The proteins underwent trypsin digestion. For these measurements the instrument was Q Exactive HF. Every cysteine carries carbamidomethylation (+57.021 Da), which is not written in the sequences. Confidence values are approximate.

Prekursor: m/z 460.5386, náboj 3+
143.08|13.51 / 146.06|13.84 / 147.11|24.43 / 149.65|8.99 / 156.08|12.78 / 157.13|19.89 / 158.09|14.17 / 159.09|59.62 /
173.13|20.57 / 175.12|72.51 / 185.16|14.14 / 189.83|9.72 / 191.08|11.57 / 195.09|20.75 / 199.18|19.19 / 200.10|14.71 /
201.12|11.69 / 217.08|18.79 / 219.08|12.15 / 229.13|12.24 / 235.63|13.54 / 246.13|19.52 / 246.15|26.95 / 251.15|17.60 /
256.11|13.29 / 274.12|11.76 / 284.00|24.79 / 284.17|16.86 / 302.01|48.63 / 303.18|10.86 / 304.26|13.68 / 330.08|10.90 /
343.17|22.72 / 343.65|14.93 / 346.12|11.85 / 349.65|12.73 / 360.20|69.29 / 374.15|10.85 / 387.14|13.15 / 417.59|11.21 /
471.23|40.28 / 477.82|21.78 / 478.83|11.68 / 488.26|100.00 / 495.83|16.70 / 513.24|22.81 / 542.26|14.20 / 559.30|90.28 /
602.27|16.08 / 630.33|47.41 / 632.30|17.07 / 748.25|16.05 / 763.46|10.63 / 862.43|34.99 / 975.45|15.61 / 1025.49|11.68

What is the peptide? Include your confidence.
1. MSWSEEAAQNAR (confident)

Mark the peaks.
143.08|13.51 internal-AA / 146.06|13.84 unknown / 147.11|24.43 unknown / 149.65|8.99 unknown / 156.08|12.78 unknown / 157.13|19.89 unknown / 158.09|14.17 y1-NH3 / 159.09|59.62 immonium W /
173.13|20.57 unknown / 175.12|72.51 y1 / 185.16|14.14 unknown / 189.83|9.72 unknown / 191.08|11.57 a2 / 195.09|20.75 unknown / 199.18|19.19 unknown / 200.10|14.71 internal-AQ /
201.12|11.69 unknown / 217.08|18.79 internal-SE / 219.08|12.15 b2 / 229.13|12.24 y2-NH3 / 235.63|13.54 unknown / 246.13|19.52 unknown / 246.15|26.95 y2 / 251.15|17.60 unknown /
256.11|13.29 internal-SW-H2O / 274.12|11.76 internal-SW / 284.00|24.79 unknown / 284.17|16.86 unknown / 302.01|48.63 unknown / 303.18|10.86 unknown / 304.26|13.68 unknown / 330.08|10.90 unknown /
343.17|22.72 y3-NH3 / 343.65|14.93 unknown / 346.12|11.85 internal-SEE / 349.65|12.73 unknown / 360.20|69.29 y3 / 374.15|10.85 unknown / 387.14|13.15 unknown / 417.59|11.21 unknown /
471.23|40.28 y4-NH3 / 477.82|21.78 unknown / 478.83|11.68 unknown / 488.26|100.00 y4 / 495.83|16.70 unknown / 513.24|22.81 unknown / 542.26|14.20 y5-NH3 / 559.30|90.28 y5 /
602.27|16.08 unknown / 630.33|47.41 y6 / 632.30|17.07 unknown / 748.25|16.05 unknown / 763.46|10.63 unknown / 862.43|34.99 unknown / 975.45|15.61 y9 / 1025.49|11.68 unknown

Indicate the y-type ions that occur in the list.
y1, y2, y3, y4, y5, y6 and y9.

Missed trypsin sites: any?
No missed cleavages.